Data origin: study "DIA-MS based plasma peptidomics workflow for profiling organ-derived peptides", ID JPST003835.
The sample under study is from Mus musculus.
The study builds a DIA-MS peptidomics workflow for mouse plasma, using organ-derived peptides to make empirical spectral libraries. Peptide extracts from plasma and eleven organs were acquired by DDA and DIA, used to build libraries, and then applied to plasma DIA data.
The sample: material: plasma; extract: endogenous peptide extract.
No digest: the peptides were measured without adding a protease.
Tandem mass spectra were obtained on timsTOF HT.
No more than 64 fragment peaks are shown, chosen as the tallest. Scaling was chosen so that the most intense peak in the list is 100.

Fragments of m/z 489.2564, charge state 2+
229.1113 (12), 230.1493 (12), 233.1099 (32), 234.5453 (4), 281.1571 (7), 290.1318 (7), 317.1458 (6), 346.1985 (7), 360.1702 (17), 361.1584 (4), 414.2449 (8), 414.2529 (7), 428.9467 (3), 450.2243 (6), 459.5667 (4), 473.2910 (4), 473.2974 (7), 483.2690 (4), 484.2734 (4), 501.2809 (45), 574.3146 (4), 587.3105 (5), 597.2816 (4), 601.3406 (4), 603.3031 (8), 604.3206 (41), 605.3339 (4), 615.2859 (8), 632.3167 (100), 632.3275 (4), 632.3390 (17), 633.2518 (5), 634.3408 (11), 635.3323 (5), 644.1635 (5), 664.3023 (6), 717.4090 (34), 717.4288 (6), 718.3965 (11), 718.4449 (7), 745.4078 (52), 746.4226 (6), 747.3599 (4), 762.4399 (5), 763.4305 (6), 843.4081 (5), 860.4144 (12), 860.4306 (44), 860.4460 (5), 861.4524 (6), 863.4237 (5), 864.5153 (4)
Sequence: RGISSMLDV
Chance of being right: 99%
Error: -3.0 ppm
Explained intensity: 59%
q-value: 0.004
Neutral mass: 976.498 Da
Assignments:
mz,ion
233.11,y2
346.20,y3
414.24,b4
501.28,b5
632.32,b6
745.41,b7
860.43,b8
483.27,b5-H2O
615.29,b6-NH3
843.41,b8-NH3
604.32,a6
717.41,a7